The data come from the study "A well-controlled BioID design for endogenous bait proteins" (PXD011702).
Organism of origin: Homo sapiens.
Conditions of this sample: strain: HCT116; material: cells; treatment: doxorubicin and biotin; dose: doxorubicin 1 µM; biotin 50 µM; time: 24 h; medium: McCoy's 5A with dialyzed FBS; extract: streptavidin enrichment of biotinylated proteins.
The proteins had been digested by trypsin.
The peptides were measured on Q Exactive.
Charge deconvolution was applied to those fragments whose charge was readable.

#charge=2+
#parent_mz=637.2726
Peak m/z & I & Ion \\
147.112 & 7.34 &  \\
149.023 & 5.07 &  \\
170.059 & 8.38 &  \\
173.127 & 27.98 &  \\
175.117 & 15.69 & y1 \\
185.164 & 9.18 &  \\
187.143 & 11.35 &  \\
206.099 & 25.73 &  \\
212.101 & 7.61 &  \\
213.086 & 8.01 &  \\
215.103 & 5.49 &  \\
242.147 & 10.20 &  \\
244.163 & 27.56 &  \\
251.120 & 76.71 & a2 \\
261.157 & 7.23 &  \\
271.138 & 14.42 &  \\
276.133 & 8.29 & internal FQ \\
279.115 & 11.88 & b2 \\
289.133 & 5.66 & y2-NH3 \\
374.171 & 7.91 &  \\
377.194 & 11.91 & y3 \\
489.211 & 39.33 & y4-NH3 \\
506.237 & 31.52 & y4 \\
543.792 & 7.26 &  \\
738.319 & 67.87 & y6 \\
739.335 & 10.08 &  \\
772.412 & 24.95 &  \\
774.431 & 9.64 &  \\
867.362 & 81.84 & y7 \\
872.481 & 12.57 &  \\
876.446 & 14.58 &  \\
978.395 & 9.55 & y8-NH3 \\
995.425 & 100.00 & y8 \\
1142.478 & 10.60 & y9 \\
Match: MFQETMEAMR (prob. 99%)
Modified residues: none | Chemical formula: C52H84N14O17S3 | Calculated monoisotopic mass: 1272.5301 Da | Share of listed intensity explained: 64% | Bonds covered: 7 of 9 | Protein match: Myosin-9 (MYH9, P35579) | Residues: 318-327 | Order taken from the database: T5-M6, A8-M9